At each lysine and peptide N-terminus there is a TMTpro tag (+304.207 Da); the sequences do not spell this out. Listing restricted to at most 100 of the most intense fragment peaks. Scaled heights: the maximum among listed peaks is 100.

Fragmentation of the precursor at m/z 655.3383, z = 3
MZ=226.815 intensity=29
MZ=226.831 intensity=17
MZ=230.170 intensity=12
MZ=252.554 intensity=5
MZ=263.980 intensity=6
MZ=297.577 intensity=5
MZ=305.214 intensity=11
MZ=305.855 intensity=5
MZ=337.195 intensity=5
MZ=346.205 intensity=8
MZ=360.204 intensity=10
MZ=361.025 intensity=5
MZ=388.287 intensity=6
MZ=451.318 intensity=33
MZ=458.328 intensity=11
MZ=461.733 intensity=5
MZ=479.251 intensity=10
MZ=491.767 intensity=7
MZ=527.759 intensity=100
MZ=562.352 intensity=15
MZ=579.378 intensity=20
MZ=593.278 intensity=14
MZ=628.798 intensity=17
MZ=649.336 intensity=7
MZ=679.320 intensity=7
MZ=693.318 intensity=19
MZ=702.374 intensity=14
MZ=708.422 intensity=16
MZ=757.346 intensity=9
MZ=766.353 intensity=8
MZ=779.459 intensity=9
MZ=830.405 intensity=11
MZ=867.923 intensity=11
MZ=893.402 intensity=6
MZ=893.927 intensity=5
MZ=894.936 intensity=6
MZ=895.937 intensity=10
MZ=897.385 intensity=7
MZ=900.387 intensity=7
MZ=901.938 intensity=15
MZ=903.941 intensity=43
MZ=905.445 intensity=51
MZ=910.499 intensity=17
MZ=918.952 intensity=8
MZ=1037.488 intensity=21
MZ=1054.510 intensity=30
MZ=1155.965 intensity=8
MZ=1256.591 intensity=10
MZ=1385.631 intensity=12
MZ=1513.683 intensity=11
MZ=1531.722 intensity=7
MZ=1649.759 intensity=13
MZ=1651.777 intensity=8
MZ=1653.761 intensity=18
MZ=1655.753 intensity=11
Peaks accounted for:
m/z 451.318: y1
m/z 579.378: y2
m/z 708.422: y3
m/z 779.459: y4
m/z 910.499: y5
m/z 360.204: b3^2
m/z 1054.510: b6
m/z 527.759: b6^2
m/z 593.278: b7^2
m/z 1256.591: b8
m/z 628.798: b8^2
m/z 1385.631: b9
m/z 693.318: b9^2
m/z 1513.683: b10
m/z 757.346: b10^2
m/z 562.352: y2-NH3
m/z 346.205: y3-NH3^2
m/z 679.320: y9-NH3^2
m/z 702.374: b3-NH3
m/z 461.733: b5-NH3^2
m/z 1037.488: b6-NH3
m/z 649.336: precursor-H2O^3
m/z 305.214: intact tag
Ranking:
  REEYGDMAEQK, probability 0.99
Mods: only the fixed ones
Formula: C71[13C]14H136N18[15N]4O28S
Cleavages seen: 6 of 10
Order taken from the database: R1-E3, Y4-D6

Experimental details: enzyme=trypsin. Instrument | Orbitrap Fusion Lumos.